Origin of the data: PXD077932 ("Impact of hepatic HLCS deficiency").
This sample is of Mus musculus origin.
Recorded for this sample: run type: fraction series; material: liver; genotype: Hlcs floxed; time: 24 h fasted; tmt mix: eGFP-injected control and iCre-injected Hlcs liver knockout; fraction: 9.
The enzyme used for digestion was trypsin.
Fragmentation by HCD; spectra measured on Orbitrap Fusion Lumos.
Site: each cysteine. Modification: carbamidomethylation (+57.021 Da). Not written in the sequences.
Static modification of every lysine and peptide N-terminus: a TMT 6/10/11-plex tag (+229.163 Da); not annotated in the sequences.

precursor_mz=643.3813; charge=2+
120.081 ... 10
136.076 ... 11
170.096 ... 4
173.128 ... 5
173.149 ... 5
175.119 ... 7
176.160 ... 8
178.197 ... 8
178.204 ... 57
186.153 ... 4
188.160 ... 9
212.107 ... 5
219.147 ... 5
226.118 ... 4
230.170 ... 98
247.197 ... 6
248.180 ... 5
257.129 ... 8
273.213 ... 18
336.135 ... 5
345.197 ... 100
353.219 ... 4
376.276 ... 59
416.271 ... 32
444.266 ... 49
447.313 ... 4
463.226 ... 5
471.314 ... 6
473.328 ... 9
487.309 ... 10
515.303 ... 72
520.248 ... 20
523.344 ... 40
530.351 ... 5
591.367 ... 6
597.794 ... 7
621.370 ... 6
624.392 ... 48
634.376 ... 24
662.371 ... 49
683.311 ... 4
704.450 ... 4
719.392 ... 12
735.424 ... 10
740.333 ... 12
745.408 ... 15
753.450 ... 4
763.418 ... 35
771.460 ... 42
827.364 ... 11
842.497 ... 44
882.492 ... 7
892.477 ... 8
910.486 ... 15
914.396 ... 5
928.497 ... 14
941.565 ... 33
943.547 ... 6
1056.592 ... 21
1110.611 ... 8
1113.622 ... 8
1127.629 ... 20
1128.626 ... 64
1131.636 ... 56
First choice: DVAFTFK
Reliability: 99%
Elemental formula: C56[13C]8H98N10[15N]2O15
Theoretical neutral mass: 1284.7484 Da
Precursor error: -0.2 ppm
Matched intensity: 62%
Bonds covered: 6 of 6
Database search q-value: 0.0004
Protein: Long-chain fatty acid transport protein 5 (Slc27a5, Q4LDG0)
Position in protein: 89-95
Organism: Mus musculus
Peak identities: 376.276 -> y1, 523.344 -> y2, 624.392 -> y3, 771.460 -> y4, 842.497 -> y5, 941.565 -> y6, 345.197 -> b1, 444.266 -> b2, 515.303 -> b3, 662.371 -> b4, 763.418 -> b5, 910.486 -> b6, 753.450 -> y4-H2O, 745.408 -> b5-H2O, 892.477 -> b6-H2O, 416.271 -> a2, 487.309 -> a3, 735.424 -> a5, 882.492 -> a6, 634.376 -> p-H2O^2+, 120.081 -> immonium F, 230.170 -> intact tag